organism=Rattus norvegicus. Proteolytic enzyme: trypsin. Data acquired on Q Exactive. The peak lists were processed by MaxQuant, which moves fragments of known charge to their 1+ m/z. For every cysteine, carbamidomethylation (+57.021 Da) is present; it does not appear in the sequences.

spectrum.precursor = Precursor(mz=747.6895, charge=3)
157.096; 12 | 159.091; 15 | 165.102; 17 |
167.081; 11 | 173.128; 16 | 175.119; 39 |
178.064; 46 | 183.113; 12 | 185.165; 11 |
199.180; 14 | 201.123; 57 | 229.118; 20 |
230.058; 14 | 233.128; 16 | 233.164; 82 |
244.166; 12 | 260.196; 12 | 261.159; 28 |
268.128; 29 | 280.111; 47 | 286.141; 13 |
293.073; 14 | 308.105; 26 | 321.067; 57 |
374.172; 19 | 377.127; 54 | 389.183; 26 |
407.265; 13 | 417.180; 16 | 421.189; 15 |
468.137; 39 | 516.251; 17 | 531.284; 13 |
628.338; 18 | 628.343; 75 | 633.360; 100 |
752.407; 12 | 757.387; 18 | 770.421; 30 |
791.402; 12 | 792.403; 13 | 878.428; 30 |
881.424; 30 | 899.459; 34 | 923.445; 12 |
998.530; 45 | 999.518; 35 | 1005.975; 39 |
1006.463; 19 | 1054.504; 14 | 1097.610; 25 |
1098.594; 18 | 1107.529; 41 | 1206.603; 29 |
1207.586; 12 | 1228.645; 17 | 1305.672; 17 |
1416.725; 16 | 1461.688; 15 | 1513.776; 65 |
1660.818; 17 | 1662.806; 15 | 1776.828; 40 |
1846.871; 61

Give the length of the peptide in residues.
18 residues in total.

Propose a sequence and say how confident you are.
LFCCFPSTMVVEHPEFLK
How sure: 99%

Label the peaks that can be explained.
y2+ 260.20; y3+ 407.27; y5+ 633.36; y6+ 770.42; y7+ 899.46; y8+ 998.53; y9+ 1097.61; y10+ 1228.65; y12+ 1416.73; y13+ 1513.78; y13++ 757.39; y14+ 1660.82; b2+ 261.16; b3+ 421.19; y6-H2O+ 752.41; a2+ 233.16; int PST-H2O 268.13; int PST 286.14; int PEF 374.17; int PSTM 417.18; int FCC 468.14; int PSTMV 516.25

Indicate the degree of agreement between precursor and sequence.
Against the calculated m/z of 747.6896, the error is -0.1 ppm.